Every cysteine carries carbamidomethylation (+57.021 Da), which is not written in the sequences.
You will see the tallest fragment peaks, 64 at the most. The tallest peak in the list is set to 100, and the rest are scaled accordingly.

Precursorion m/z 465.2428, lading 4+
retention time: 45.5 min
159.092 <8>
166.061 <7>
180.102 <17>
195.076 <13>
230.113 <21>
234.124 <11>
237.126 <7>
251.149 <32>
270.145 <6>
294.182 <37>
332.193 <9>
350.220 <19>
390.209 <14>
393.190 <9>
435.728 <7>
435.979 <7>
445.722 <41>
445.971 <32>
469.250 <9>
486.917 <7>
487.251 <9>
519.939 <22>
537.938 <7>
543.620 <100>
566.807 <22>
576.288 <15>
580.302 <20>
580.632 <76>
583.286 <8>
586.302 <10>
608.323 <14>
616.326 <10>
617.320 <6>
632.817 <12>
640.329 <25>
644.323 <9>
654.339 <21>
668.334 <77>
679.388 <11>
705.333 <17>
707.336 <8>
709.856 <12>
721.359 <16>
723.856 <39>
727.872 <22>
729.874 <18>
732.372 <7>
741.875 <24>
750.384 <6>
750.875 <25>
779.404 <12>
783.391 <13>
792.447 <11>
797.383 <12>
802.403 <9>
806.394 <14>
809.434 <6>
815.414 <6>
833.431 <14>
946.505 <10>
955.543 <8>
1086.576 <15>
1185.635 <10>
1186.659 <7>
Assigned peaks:
294.182  y2 +FK
809.434  y6
729.874  y11^2
486.917  y11^3
779.404  y12^2 +V
519.939  y12^3
390.209  y12^4
543.620  y13^3 +A
586.302  y14^3 +Q
230.113  b2 +TQ
721.359  y11-NH3^2
709.856  b12-NH3^2
487.251  y11^3+i
Match: TQAVCRGYLMRVEFK (prob. 0.90)
Elemental formula: C81H132N24O22S2
Calculated mass: 1856.9389 Da
Precursor mass error: +1.7 ppm
Bond coverage: 6 of 14
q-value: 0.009
Precursor neutral mass: 1856.942 Da
Order taken from the database: C5-L9, M10-E13, F14-K15

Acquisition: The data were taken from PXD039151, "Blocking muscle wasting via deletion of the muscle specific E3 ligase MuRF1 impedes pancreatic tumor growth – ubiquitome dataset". The material is from Mus musculus. The study asks whether the muscle-specific E3 ubiquitin ligase MuRF1 is required for muscle wasting caused by pancreatic cancer. Wild-type and MuRF1 knockout mice received orthotopic KPC pancreatic tumor cells or saline (sham), and tibialis anterior muscles were collected over tumor progression. This dataset covers the ubiquitinome, measured on pooled muscle samples per group. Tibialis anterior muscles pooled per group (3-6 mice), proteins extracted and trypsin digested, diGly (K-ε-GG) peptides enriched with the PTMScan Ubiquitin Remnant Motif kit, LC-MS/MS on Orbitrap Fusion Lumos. Experimental condition: material: tibialis anterior muscle (pooled); extract: diGly (K-ε-GG) ubiquitin remnant peptide enrichment. Proteins were subjected to digestion with trypsin. The mass spectrometer used was Orbitrap Fusion Lumos, with HCD as the fragmentation method.